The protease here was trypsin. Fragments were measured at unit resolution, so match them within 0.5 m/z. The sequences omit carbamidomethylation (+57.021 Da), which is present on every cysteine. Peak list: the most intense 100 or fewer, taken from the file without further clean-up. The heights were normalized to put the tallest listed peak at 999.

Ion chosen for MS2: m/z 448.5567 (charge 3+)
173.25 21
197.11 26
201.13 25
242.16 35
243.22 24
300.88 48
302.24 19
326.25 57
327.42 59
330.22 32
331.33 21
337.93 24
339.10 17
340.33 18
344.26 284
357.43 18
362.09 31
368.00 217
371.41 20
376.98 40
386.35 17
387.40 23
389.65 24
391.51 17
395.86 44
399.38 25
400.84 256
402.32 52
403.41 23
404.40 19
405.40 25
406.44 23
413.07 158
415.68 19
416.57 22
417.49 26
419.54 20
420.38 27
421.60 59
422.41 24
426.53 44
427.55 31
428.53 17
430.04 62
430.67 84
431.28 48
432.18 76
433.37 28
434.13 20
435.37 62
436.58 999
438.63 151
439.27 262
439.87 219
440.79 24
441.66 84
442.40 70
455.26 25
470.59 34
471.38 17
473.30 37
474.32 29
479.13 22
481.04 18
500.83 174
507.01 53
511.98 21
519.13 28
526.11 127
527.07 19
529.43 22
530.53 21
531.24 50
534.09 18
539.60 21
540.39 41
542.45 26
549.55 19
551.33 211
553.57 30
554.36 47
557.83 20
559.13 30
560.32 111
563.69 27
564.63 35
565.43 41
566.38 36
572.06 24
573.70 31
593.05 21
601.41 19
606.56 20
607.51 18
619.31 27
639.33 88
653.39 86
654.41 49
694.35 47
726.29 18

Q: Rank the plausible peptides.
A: ELTEALSNSHSR
How sure: secure, 99%

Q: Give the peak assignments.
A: 344.26 [b_3 or y_6 2+], 368.00 [y_10 3+], 400.84 [y_7 2+], 436.58 [y_8 2+], 500.83 [y_9 2+], 526.11 [b_5-H2O], 527.07 [b_5-H2O isotope], 551.33 [y_10 2+], 639.33 [b_6-H2O]

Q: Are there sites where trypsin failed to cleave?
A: No, none.